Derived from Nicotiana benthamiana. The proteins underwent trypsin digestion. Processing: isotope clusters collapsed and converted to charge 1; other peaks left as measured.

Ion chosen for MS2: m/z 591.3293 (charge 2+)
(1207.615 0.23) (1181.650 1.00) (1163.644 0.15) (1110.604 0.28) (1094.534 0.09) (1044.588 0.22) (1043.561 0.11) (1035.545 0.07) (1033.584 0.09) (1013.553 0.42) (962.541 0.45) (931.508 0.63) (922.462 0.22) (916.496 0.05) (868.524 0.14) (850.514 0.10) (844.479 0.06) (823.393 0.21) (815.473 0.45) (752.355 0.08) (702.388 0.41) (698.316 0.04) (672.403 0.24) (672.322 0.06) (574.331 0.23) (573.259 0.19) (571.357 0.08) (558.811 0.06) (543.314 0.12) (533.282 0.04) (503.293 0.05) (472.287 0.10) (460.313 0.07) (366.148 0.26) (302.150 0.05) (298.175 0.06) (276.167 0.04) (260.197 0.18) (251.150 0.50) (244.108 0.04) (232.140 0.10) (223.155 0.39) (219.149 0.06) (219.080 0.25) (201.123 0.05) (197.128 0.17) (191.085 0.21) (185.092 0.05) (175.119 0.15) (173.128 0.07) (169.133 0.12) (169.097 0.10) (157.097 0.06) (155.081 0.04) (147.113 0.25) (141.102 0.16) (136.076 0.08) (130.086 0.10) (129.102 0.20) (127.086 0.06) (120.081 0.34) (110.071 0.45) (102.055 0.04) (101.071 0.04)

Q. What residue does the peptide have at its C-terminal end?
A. It is lysine (K).

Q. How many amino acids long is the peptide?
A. It has 11 residues.

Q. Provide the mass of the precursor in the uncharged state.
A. From (m/z − 1.00728) × 2 we get 1180.644 Da.

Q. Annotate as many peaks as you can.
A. 1181.650 -> parent, 931.508 -> y9, 251.150 -> b2, 110.071 -> H immonium, 223.155 -> a2, 147.113 -> y1, 1044.588 -> y10, 922.462 -> b9, 823.393 -> b8, 129.102 -> y1-H2O, 260.197 -> y2, 130.086 -> y1-NH3, 752.355 -> b7, 1035.545 -> b10, 844.479 -> y8, 102.055 -> E immonium

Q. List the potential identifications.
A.
#1 HLSGLDEAVLK - firm

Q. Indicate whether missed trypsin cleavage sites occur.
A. Missed cleavages: none.

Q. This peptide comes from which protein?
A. CCT-theta (LOC104241930, A0A1U7XZX0, Nicotiana sylvestris), residues 16 to 26; number of other genes with the same peptide: 1.

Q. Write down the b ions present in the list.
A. b2, b7, b8, b9 and b10.

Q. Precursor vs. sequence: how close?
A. We calculate m/z 591.3299, so the error is -1.0 ppm.